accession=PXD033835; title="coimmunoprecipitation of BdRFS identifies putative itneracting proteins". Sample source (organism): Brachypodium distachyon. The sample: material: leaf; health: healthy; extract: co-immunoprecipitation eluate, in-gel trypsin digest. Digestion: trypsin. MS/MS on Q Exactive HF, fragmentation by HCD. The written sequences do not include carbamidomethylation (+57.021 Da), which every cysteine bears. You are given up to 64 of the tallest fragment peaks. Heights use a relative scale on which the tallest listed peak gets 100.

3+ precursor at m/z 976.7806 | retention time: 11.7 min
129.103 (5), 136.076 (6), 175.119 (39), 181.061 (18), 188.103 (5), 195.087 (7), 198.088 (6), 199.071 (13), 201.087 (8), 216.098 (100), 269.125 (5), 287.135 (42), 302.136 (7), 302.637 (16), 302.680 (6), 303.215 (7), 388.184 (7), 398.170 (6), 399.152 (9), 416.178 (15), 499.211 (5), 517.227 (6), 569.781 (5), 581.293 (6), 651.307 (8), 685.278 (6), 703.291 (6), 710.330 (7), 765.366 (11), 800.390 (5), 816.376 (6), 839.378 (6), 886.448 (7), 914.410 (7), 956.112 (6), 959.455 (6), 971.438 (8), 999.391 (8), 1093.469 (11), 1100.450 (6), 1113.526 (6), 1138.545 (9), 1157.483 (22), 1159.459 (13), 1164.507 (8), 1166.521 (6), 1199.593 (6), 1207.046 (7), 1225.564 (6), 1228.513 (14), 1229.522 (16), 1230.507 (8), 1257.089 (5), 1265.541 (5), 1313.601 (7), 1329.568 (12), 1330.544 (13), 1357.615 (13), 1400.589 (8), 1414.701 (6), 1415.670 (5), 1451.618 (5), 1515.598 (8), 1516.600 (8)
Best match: SQAETGEIKGHYLNATAGTCEEM[+15.9949]MKR
Probability correct: 60%
Lower-ranked matches: SQAETGEIKGHYLNATAGTCEEMM[+15.9949]KR, probability 40%
Too few site-determining ions to place the modification firmly.
Neutral mass: 2927.320 Da
Labelled peaks (best match): imm. Y 136.076, y1 175.119, a2 188.103, internal GH 195.087, b2-H2O 198.088, b2-NH3 199.071, internal AE 201.087, b2 216.098, b3-H2O 269.125, b3 287.135, internal AET 302.136, y2 303.215, a4 388.184, b4-H2O 398.170, b4-NH3 399.152, b4 416.178, b5-H2O 499.211, b5 517.227, b11²⁺ 569.781, y4 581.293, b12²⁺ 651.307, b7-H2O 685.278, b7 703.291, y5 710.330, b15²⁺ 800.390, b8 816.376, y6 839.378, b17²⁺ 886.448, y7 999.391, y8 1100.450, y19²⁺ 1113.526, b11 1138.545, y9 1157.483, y10 1228.513, y10 isotope 1229.522, y22²⁺ 1257.089, y11 1329.568, y12 1400.589, b13 1414.701